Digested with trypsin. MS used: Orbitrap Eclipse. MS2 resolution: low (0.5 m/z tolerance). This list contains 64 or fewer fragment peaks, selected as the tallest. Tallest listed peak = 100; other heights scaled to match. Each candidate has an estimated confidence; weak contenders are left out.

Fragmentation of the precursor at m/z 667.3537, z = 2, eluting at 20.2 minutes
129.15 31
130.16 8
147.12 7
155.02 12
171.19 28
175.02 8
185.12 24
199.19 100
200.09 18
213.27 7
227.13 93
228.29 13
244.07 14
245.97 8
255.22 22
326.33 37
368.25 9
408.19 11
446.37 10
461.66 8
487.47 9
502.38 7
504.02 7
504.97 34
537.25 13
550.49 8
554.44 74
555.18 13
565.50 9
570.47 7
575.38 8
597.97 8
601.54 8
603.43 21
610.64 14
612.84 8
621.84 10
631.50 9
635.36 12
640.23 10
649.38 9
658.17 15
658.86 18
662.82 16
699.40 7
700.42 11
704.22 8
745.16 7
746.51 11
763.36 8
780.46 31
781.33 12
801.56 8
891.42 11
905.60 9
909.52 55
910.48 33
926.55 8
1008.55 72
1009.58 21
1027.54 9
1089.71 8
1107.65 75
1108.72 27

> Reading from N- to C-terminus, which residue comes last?
K, lysine.

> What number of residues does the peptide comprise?
11 residues long.

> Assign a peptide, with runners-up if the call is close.
LIVVEDKETC[Carbamidomethyl]K [0.99]

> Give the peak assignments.
129.15 is y1-H2O, 147.12 is y1, 199.19 is a2, 227.13 is b2, 326.33 is b3, 408.19 is y3, 504.97 is y8++, 537.25 is y4, 554.44 is b5, 763.36 is y6-NH3, 780.46 is y6, 781.33 is y6 M+1, 891.42 is y7-H2O, 909.52 is y7, 910.48 is y7 M+1, 926.55 is b8, 1008.55 is y8, 1027.54 is b9, 1089.71 is y9-H2O, 1107.65 is y9, 1108.72 is y9 M+1

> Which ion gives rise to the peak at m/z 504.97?
The signal at m/z 504.97 corresponds to y8++, namely the last 8 residues (VEDKETCK), charge 2+.

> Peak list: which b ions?
b2, b3, b5, b8 and b9.

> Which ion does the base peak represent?
The ion a2 accounts for m/z 199.19: the first 2 residues (LI), charge 1+, minus CO.

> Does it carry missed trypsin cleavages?
Missed sites: 1, after K7.